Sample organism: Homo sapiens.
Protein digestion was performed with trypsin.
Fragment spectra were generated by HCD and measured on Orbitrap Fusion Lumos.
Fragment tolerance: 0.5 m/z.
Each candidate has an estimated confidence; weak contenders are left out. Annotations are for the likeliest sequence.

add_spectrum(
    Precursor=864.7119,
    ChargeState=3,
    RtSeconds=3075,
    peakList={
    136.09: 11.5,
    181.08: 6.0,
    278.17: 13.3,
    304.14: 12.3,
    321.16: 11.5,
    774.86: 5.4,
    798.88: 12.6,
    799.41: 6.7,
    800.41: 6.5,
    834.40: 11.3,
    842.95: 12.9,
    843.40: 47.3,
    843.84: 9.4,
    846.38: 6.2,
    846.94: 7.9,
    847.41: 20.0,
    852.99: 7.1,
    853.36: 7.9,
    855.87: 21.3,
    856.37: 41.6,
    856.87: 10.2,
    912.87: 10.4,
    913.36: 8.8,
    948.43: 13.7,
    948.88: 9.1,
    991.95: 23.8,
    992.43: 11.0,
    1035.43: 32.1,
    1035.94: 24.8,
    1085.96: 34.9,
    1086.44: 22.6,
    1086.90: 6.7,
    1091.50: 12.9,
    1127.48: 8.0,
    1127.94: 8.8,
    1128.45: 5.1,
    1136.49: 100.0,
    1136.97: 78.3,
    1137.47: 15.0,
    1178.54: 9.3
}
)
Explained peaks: 855.87 y13²⁺, 912.87 y14²⁺ +N, 948.43 y15²⁺ +A, 991.95 y16²⁺ +S, 1035.43 y17²⁺ +S, 1085.96 y18²⁺ +T, 1136.49 y19²⁺ +T, 321.16 b2 +YR(cit), 846.94 y13-H2O²⁺, 1127.48 y19-H2O²⁺, 304.14 b2-NH3 or y4²⁺, 798.88 y12²⁺ or b14-H2O²⁺, 136.09 Imm-Y
Sequence: YR(cit)TTSSANNPNLMYQDEC(cam)DRR (90%)
Formula: C104H162N34O40S2
Precursor mass error: +0.4 ppm
Backbone bonds with an ion: 7 of 20
From protein: Probable ATP-dependent RNA helicase DDX17 (DDX17, Q92841)
Protein positions: 567-587
Observed mass: 2591.114 Da